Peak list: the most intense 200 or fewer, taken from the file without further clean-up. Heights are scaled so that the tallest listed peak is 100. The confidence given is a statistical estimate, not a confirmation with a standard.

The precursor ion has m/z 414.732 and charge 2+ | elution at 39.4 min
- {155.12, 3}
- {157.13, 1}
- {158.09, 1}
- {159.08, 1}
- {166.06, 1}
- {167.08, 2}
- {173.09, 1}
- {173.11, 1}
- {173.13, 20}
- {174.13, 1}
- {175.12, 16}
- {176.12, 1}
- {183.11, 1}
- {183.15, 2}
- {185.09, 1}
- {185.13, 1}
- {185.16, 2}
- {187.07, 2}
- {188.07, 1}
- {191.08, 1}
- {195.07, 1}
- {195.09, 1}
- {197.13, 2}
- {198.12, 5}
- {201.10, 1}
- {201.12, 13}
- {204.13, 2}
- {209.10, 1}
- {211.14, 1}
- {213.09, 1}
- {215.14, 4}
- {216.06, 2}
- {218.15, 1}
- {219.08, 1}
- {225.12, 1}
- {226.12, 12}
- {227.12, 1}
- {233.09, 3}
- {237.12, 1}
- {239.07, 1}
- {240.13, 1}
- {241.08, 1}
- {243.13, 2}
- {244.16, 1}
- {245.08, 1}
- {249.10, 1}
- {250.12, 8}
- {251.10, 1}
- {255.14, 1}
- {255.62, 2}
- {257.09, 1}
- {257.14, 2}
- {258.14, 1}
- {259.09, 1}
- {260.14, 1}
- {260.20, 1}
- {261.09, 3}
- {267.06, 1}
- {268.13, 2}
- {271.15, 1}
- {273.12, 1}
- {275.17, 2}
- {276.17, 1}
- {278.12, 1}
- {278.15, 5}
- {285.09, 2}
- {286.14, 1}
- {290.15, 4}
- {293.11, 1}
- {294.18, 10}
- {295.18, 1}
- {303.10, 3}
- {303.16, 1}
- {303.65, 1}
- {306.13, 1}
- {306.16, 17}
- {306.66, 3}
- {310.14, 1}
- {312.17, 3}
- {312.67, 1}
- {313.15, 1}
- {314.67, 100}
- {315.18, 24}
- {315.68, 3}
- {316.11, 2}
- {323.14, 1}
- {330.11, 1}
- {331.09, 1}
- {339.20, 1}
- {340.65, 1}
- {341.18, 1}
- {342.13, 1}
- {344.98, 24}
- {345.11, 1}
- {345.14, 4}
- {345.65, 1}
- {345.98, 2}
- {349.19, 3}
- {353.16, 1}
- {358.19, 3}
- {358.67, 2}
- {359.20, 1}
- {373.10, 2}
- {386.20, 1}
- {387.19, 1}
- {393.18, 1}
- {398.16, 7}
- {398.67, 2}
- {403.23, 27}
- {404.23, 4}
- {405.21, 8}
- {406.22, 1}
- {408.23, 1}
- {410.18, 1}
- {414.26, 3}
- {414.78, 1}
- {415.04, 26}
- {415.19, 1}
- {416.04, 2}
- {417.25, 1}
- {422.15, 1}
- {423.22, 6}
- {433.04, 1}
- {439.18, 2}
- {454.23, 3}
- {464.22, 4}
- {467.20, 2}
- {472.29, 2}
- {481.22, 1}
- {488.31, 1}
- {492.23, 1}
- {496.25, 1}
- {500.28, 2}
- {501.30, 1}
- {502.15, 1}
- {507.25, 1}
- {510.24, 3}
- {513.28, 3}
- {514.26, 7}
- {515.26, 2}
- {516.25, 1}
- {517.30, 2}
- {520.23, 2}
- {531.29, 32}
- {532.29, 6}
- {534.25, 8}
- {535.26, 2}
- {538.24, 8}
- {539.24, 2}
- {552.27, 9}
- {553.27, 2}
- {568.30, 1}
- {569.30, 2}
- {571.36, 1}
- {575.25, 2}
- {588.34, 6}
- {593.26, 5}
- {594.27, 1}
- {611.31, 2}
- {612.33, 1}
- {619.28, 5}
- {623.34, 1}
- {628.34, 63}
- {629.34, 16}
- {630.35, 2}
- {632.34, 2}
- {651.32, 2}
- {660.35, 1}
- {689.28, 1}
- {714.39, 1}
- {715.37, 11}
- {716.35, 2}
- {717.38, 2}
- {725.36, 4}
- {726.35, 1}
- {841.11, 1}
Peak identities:
314.67 y5++
628.34 y5+
531.29 y4+
403.23 y3+
315.18 y5++ isotope
173.13 a2+
306.16 y5-NH3++
175.12 y1+
629.34 y5+ isotope
201.12 b2+
226.12 int. PQ
715.37 y6+
514.26 y4-NH3+
532.29 y4+ isotope
198.12 int. PQ-CO
290.15 y2+
404.23 y3+ isotope
358.19 y6++
306.66 y5-NH3++ isotope
315.68 y5++ 2nd isotope
349.19 y6-H2O++
513.28 y4-H2O+
454.23 int. PQID
630.35 y5+ 2nd isotope
611.31 y5-NH3+
257.14 y4-H2O++
167.08 int. SP-H2O
515.26 y4-NH3+ isotope
386.20 y3-NH3+
339.20 int. PQI
227.12 int. PQ isotope
185.09 int. SP
158.09 y1-NH3+
174.13 a2+ isotope
313.15 int. SPQ
183.11 b2-H2O+
408.23 b4-H2O+
176.12 y1+ isotope
273.12 y2-NH3+
Sequence: LSPQIDR [very strong]
Mods: none
Formula: C35H61N11O12
Theoretical neutral mass: 827.4501 Da
Share of listed intensity explained: 57%
Bond coverage: 6 of 6
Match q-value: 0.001
Protein's organism: Aquifex aeolicus
Precursor neutral mass: 827.449 Da
Peptide ends: one end was not made by the enzyme

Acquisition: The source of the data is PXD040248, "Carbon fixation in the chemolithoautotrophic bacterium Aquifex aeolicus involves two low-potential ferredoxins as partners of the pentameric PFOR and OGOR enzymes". Sample source (organism): Aquifex aeolicus. Conditions of this sample: strain: VF5; material: cells; medium: SME mineral medium with thiosulfate under H2/CO2; time: late exponential phase; extract: total protein extract (5% SDS), S-Trap digestion. Proteins were cut into peptides with trypsin. Fragmentation by HCD; spectra measured on Q Exactive.